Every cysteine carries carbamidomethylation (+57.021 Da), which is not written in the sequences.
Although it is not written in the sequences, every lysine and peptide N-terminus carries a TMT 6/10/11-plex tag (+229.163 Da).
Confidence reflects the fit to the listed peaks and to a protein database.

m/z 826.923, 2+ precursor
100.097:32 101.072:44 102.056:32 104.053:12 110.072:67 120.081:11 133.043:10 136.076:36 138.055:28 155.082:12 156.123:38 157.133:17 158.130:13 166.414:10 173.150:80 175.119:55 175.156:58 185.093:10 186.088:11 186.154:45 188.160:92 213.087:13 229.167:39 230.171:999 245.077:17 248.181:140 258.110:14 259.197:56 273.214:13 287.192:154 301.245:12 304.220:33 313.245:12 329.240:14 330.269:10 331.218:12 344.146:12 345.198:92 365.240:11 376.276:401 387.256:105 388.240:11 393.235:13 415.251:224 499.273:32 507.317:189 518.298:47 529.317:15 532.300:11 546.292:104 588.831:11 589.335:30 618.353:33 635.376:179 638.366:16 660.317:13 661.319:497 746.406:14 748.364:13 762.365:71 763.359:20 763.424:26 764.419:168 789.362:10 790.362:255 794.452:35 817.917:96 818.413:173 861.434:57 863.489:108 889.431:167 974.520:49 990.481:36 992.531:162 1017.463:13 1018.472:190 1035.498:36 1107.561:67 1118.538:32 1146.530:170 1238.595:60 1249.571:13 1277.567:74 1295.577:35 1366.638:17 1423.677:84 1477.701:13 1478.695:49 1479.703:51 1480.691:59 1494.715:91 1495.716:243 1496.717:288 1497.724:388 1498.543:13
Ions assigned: y1 376.28 | y2 507.32 | y3 635.38 | y4 764.42 | y5 863.49 | y6 992.53 | y7 1107.56 | y8 1238.60 | b1 287.19 | b2 415.25 | b3 546.29 | b4 661.32 | b5 790.36 | b6 889.43 | b7 1018.47 | b8 1146.53 | b9 1277.57 | y3-NH3 618.35 | y4-H2O 746.41 | y6-H2O 974.52 | a1 259.20 | a2 387.26 | a3 518.30 | a5 762.37 | a6 861.43 | a7 990.48 | a8 1118.54 | a9 1249.57 | p-H2O²⁺ 817.92 | p-NH3²⁺ 818.41 | int(DE) 245.08 | int(EQ) 258.11 | int(DEV) 344.15 | imm(Q) 101.07 | imm(E) 102.06 | imm(M) 104.05 | cleaved tag 230.17
Best hit: GQMDEVEQMK
Estimated confidence: almost certain, 99%
Next best: none
PTMs: only the fixed ones
Molecular formula: C63[13C]8H119N15[15N]2O23S2
Matched intensity: 66%
Bonds covered: 9 of 9
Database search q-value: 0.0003
Protein match: Hsp70-binding protein 1 (HSPBP1, A0A669DU04)
Precursor neutral mass: 1651.831 Da
Residues the ladder does not order: none

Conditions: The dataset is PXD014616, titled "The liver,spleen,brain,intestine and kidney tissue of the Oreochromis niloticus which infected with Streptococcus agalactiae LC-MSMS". organism=Oreochromis niloticus niloticus. The sample: fraction: 5. The peptides result from digestion with trypsin. Run on Q Exactive, fragmented with HCD.